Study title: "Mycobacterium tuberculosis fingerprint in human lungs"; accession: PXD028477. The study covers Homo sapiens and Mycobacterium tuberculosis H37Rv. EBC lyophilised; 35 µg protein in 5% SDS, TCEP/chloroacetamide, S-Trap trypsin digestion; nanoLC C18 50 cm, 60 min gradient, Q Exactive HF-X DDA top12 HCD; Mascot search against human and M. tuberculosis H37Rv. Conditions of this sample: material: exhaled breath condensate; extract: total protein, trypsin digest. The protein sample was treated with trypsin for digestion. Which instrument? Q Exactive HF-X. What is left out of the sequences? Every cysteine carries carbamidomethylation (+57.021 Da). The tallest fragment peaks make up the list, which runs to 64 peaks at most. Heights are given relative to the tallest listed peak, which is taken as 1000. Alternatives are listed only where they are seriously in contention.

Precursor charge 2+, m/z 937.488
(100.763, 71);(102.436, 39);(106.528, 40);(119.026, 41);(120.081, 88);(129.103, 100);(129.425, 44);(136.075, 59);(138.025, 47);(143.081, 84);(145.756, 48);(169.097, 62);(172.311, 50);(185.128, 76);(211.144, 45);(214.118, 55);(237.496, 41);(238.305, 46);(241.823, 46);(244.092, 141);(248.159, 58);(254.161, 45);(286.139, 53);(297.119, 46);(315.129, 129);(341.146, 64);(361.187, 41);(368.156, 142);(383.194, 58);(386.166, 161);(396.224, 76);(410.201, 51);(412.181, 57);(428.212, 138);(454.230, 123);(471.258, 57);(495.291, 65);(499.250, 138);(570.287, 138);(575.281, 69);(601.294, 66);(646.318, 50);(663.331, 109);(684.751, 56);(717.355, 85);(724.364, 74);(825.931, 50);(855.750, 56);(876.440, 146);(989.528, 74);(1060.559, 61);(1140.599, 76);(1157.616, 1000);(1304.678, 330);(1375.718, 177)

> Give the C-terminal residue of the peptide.
It is lysine (K).

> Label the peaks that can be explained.
y2 +TK (248.159) | y6 (663.331) | y8 +NV (876.440) | y9 +I (989.528) | y10 +A (1060.559) | y11 +P (1157.616) | y12 +F (1304.678) | y13 +A (1375.718) | b2 +AA (143.081) | b3 +A (214.118) | b5 +GD (386.166) | b6 +L (499.250) | b7 +A (570.287) | b8 +F (717.355) | y1-H2O (129.103) | b5-H2O (368.156) | a6 (471.258) | int PA (169.097) | int LA (185.128) | int AGD (244.092) | int GDL (286.139) | int AAGD (315.129) | int PAIN (396.224) | int PAINV (495.291) | Imm-F (120.081)

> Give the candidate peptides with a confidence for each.
AAAGDLAFPAINVNDSVTK
How sure: firm, 99%

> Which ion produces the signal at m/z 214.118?
The signal at m/z 214.118 is annotated b3: the first 3 residues (AAA), charge 1+.

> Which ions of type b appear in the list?
b2, b3, b5, b6, b7 and b8.

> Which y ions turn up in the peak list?
y2, y6, y8, y9, y10, y11, y12 and y13.